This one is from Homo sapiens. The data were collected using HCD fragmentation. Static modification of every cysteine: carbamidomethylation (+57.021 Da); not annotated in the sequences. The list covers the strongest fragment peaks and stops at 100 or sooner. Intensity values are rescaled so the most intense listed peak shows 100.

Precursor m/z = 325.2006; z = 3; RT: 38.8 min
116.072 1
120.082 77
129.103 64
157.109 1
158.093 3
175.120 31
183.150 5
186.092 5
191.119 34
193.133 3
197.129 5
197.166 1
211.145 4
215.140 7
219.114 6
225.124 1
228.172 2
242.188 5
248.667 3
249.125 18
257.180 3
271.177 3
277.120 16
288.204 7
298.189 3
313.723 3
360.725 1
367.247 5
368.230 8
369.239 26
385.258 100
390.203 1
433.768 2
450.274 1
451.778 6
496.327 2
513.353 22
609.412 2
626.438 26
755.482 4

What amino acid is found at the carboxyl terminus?
R, that is, arginine.

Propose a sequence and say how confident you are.
  AFELKPLR (confidence 0.99)

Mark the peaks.
120.082 Imm-F | 157.109 y_1-H2O | 158.093 y_1-NH3 | 175.120 y_1 | 183.150 int(PL-CO) | 191.119 a_2 | 193.133 y_3 2+ | 211.145 int(PL) | 219.114 b_2 | 242.188 int(LK) | 248.667 y_4-NH3 2+ | 249.125 int(FE-CO) | 257.180 y_4 2+ | 271.177 y_2-NH3 | 277.120 int(FE) | 288.204 y_2 | 313.723 y_5 2+ | 367.247 y_3-H2O | 368.230 y_3-NH3 | 369.239 y_6-H2O 2+ | 385.258 y_3 | 390.203 int(FEL) | 451.778 y_7 2+ | 496.327 y_4-NH3 | 513.353 y_4 | 609.412 y_5-NH3 | 626.438 y_5 | 755.482 y_6

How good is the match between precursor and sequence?
That is an error of +4.4 ppm, since the calculated m/z is 325.1992.

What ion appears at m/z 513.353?
The signal at m/z 513.353 corresponds to y_4, namely the last 4 residues (KPLR), charge 1+.